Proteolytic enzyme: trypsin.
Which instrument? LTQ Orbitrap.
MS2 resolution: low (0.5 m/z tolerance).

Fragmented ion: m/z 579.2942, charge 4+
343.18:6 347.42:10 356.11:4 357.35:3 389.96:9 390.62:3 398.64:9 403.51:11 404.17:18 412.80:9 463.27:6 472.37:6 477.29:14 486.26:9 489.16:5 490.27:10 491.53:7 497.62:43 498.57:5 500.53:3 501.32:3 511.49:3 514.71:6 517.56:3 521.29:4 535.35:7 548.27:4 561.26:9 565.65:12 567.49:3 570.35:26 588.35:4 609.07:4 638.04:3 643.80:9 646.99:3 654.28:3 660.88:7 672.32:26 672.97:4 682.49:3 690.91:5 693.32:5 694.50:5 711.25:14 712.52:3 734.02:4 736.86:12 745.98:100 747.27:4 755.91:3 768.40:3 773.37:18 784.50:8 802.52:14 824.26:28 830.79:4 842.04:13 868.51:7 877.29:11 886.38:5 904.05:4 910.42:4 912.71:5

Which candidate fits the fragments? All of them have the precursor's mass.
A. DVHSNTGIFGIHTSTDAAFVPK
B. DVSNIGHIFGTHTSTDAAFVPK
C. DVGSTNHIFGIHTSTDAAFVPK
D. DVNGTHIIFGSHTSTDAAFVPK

A: DVHSNTGIFGIHTSTDAAFVPK.

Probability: 0.99
Labelled peaks:
343.18  y_3
412.80  b_8++
486.26  b_9++
490.27  y_4
497.62  y_14+++
561.26  y_5
643.80  y_12++
654.28  b_6
672.32  y_13++
711.25  b_7
736.86  y_14-H2O++
745.98  y_14++
747.27  y_7
784.50  b_15++
802.52  y_15++
824.26  b_8
842.04  b_16++
877.29  b_17++